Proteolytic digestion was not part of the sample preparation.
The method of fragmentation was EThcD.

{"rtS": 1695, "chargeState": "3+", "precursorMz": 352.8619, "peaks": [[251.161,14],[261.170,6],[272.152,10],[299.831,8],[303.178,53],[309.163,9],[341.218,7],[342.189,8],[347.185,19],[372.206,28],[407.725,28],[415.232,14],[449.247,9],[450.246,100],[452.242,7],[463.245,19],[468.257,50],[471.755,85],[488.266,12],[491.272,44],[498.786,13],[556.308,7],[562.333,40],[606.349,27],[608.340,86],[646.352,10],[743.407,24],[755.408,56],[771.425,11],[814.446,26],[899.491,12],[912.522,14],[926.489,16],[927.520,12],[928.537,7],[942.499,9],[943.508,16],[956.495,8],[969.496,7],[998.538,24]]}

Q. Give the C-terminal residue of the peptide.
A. It is leucine or isoleucine (L/I).

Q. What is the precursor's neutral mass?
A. Taking the proton mass 1.00728 off the m/z and then multiplying by 3 gives 1055.564 Da.

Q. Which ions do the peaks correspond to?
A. 468.257 [y(4)]; 771.425 [y(6) +FR]; 927.520 [y(7) +R]; 452.242 [z(4)]; 608.340 [z(5) +R]; 755.408 [z(6) +F]; 463.245 [b(7)^2]; 303.178 [c(2) +ER]; 450.246 [c(3) +F]; 606.349 [c(4) +R]; 743.407 [c(5) +H]; 372.206 [c(5)^2]; 814.446 [c(6) +A]; 407.725 [c(6)^2]; 942.499 [c(7) +Q]; 471.755 [c(7)^2]; 912.522 [z(7)+1]; 347.185 [p-17^3]

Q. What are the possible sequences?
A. ERFRHAQL
Assignment confidence: confident, 99%

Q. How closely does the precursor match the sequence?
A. +1.3 ppm, based on a calculated m/z of 352.8614.